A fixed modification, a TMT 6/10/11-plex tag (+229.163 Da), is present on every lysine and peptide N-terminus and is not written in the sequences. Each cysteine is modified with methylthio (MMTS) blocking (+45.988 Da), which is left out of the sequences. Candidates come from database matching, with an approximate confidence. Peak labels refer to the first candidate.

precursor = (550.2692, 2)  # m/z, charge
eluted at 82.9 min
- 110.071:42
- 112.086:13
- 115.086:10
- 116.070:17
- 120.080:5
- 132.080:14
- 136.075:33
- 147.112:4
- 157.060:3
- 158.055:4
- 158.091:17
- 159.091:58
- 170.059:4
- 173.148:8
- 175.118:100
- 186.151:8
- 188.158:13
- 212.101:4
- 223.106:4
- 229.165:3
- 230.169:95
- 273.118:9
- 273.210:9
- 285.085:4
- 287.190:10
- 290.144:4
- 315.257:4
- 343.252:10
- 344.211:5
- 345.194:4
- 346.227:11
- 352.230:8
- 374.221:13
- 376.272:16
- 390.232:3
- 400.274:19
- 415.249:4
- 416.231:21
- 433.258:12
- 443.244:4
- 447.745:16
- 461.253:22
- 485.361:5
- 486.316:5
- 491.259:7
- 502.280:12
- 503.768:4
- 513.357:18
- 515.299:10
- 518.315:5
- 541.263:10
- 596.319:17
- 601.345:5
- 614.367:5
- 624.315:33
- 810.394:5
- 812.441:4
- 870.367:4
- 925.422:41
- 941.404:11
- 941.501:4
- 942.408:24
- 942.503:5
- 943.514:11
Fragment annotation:
immonium R-NH3: 112.086
immonium Y: 136.075
y1-NH3: 158.091
immonium W: 159.091
y1: 175.118
intact tag: 230.169
y2-NH3: 273.118
b1: 287.190
y2: 290.144
a2: 346.227
b2: 374.221
a3: 433.258
b3-H2O: 443.244
b3: 461.253
prec-H2O(2+): 541.263
a4: 596.319
b4: 624.315
b5: 810.394
b6: 925.422
Top candidate: GSSYWDR [firm, 98%]
Modifications: only the fixed ones
Molecular formula: C46[13C]4H71N12[15N]O15
Matched intensity: 56%
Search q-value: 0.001
Observed mass: 1098.524 Da
Order taken from the database: none

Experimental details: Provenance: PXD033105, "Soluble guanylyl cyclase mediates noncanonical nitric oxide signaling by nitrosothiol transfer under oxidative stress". The study's record names Mus musculus and Rattus norvegicus. Proteins were digested with trypsin. Recorded on Q Exactive HF.